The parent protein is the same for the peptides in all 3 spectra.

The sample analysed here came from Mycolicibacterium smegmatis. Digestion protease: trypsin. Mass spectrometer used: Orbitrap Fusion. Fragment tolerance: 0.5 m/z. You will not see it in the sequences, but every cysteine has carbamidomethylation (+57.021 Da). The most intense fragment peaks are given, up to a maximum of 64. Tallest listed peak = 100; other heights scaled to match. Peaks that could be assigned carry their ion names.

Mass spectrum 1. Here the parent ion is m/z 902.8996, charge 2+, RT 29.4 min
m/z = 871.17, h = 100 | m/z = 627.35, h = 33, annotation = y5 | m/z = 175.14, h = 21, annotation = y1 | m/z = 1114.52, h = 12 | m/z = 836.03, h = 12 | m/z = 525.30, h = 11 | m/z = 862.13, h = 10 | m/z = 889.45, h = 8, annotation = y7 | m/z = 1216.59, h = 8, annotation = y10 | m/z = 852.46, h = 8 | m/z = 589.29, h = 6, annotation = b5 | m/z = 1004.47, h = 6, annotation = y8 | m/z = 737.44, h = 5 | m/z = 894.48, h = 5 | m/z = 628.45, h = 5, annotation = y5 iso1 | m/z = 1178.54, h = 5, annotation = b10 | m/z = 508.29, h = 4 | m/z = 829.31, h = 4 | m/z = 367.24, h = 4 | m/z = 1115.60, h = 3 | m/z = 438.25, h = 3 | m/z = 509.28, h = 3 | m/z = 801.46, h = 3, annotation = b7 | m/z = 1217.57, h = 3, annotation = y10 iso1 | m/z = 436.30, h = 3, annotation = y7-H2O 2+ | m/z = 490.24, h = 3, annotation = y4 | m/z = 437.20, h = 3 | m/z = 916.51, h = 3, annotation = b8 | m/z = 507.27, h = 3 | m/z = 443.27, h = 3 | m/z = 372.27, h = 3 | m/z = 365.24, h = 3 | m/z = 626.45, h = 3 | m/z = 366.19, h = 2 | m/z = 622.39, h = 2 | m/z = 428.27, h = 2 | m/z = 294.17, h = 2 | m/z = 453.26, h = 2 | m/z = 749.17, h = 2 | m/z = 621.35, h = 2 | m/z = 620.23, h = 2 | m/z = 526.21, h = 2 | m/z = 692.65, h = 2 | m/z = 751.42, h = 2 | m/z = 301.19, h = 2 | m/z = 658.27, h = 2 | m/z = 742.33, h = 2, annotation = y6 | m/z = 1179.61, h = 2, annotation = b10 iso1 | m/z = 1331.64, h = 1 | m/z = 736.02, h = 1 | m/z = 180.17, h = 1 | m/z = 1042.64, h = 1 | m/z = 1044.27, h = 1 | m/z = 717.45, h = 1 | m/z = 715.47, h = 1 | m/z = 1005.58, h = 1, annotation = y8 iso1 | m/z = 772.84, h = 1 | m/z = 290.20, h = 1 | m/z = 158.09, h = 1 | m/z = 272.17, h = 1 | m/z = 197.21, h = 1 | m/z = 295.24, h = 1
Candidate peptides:
- LM[Oxidation]GRDPDDFDHVTDR - very strong

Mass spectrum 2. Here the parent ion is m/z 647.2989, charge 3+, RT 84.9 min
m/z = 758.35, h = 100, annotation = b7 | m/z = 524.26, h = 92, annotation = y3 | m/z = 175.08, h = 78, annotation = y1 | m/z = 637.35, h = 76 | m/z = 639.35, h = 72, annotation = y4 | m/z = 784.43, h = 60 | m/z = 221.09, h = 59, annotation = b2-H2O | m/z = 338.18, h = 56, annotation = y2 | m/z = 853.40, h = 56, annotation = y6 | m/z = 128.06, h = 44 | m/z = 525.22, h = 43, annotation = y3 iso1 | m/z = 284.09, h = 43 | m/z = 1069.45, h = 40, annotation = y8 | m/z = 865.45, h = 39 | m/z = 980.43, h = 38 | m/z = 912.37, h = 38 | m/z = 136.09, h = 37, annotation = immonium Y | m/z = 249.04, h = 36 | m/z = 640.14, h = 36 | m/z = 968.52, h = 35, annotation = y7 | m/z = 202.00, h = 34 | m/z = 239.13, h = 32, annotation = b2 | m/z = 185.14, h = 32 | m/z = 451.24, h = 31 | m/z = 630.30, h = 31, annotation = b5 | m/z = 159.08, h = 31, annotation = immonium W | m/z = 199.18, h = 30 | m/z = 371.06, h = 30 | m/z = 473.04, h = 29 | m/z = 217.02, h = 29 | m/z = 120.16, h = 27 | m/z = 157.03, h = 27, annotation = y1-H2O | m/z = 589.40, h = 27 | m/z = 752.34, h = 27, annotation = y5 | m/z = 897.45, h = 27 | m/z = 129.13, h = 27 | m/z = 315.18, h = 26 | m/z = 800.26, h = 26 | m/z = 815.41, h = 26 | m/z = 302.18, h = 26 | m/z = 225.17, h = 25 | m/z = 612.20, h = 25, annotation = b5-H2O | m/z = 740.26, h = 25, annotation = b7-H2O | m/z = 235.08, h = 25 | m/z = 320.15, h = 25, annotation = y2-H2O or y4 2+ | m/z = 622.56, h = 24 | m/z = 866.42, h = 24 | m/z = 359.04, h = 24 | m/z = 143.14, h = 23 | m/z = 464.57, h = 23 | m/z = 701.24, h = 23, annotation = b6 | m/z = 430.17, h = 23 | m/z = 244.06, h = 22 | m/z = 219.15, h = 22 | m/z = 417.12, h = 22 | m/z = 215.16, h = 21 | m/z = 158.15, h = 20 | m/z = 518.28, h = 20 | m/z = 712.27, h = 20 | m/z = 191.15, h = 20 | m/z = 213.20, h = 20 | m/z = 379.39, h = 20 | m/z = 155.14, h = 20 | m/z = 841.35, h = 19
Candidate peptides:
- HTDFEAGLTDTIDWYR - very strong

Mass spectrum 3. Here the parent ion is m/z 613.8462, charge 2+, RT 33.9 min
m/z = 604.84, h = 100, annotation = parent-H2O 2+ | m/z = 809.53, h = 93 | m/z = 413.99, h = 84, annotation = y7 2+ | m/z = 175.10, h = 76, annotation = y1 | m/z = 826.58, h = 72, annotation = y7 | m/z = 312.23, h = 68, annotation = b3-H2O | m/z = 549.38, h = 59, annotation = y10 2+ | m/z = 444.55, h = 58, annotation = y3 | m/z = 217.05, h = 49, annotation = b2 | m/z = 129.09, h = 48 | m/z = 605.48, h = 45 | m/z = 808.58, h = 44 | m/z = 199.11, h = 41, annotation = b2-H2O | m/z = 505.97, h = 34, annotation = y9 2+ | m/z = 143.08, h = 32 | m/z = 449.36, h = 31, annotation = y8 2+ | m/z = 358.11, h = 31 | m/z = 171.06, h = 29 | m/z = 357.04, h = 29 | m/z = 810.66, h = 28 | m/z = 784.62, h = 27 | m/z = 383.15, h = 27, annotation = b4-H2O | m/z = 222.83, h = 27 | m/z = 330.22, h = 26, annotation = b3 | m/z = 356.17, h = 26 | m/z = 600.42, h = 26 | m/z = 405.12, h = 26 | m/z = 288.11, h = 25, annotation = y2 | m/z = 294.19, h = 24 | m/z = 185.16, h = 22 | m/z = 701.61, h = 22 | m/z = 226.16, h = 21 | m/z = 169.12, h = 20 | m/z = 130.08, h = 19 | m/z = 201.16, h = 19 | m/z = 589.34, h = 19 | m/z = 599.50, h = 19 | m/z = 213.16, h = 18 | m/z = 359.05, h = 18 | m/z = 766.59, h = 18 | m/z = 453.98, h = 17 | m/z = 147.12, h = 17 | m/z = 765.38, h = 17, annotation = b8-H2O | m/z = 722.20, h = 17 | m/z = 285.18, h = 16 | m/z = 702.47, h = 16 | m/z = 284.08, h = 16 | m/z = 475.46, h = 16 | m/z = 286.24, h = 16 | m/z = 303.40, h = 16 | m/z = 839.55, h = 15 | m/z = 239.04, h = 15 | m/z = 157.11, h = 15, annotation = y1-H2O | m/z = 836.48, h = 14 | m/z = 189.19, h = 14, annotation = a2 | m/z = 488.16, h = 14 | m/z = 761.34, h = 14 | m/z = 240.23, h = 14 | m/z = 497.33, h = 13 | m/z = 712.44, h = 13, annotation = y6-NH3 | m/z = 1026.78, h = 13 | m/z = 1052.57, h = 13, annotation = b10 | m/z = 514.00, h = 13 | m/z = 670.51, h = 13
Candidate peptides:
- ESLAPVADRIR - very strong

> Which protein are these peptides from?
dTDP-glucose 4,6-dehydratase (rmlB, A0QSK6).

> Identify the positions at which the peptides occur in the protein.
ESLAPVADRIR (42-52), LMGRDPDDFDHVTDR (256-270), HTDFEAGLTDTIDWYR (294-309).

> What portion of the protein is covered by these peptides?
Coverage by residue: 42 of 331 (13%).